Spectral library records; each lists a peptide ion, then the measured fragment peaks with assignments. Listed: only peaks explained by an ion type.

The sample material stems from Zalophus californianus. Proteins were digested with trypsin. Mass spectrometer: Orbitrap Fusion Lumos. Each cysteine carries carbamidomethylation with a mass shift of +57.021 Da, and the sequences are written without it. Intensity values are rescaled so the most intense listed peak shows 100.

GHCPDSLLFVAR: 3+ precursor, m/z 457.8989
110.071 20 immonium H
120.081 36 immonium F
158.093 12 y1-NH3
175.119 55 y1
195.088 21 b2
219.149 12 internal FV-CO
229.130 17 y2-NH3
233.166 10 internal LF-CO
246.156 19 y2
247.145 7 internal FV
261.160 10 internal LF
345.225 44 y3
355.119 34 b3
492.294 100 y4
605.379 48 y5
636.223 14 b6-H2O
654.232 11 b6
739.322 7 a7
749.306 9 b7-H2O
767.315 17 b7
Certainty: 99%

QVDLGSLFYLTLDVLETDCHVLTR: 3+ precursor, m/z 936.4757
110.071 17 immonium H
120.081 62 immonium F
136.076 71 immonium Y
175.119 24 y1
183.113 75 internal SL-H2O
200.140 82 a2
201.124 27 internal SL
215.140 21 internal LT
228.135 23 b2
229.119 18 internal DL
276.167 20 y2
283.144 21 internal FY-CO
311.140 22 internal FY
325.152 34 b3-H2O
326.137 29 b3-NH3
330.168 26 internal TLD
343.163 25 b3
389.253 29 y3
439.221 19 b4-NH3
496.243 21 b5-NH3
695.379 17 b7-H2O
785.412 63 y6
842.448 30 b8-H2O
900.442 29 y7
1001.490 72 y8
1005.511 18 b9-H2O
1130.534 93 y9
1243.616 100 y10
1342.686 45 y11
1457.710 62 y12
1570.794 35 y13
1671.845 42 y14
1784.929 17 y15
Certainty: 90%

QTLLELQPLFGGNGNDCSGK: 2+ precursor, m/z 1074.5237
212.104 31 b2-H2O
215.140 19 internal TL
227.177 12 internal LL
230.115 46 b2
242.151 13 internal LQ
243.135 40 internal LE
291.168 13 y3
325.189 43 b3-H2O
326.175 15 b3-NH3
343.199 38 b3
356.220 25 internal LLE
371.195 10 internal ELQ
438.274 15 b4-H2O
439.259 43 b4-NH3
451.200 33 y4
456.284 14 b4
457.272 11 internal TLLE
566.228 17 y5
567.318 31 b5-H2O
585.328 19 b5
680.402 14 b6-H2O
737.293 31 y7
808.460 11 b7-H2O
851.336 15 y8
908.358 24 y9
948.356 14 y10-NH3
965.380 64 y10
1095.426 10 y11-NH3
1112.448 39 y11
1225.536 10 y12
1304.570 11 y13-H2O
1305.564 26 y13-NH3
1322.584 100 y13
1433.623 23 y14-NH3
Certainty: 99%

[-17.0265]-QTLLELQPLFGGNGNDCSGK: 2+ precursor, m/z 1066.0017
120.081 18 immonium F
129.102 13 y1-H2O
183.150 13 internal PL-CO
197.129 10 internal TL-H2O
199.181 8 internal LL-CO
204.135 9 y2
211.145 10 internal PL
215.140 12 internal TL
225.124 11 internal LE-H2O
227.176 8 internal LL
242.150 9 internal LQ
243.135 78 internal LE
291.168 11 y3
308.161 34 b3-H2O
326.172 36 b3
356.220 24 internal LLE
411.261 63 a4
439.256 100 b4
451.199 27 y4
566.227 16 y5
568.300 53 b5
680.270 8 y6
681.382 8 b6
737.290 27 y7
851.332 12 y8
908.356 19 y9
948.353 12 y10-NH3
965.377 62 y10
1095.426 8 y11-NH3
1112.444 40 y11
1225.534 10 y12
1304.567 12 y13-H2O
1305.560 23 y13-NH3
1322.580 93 y13
1433.619 15 y14-NH3
Certainty: 90%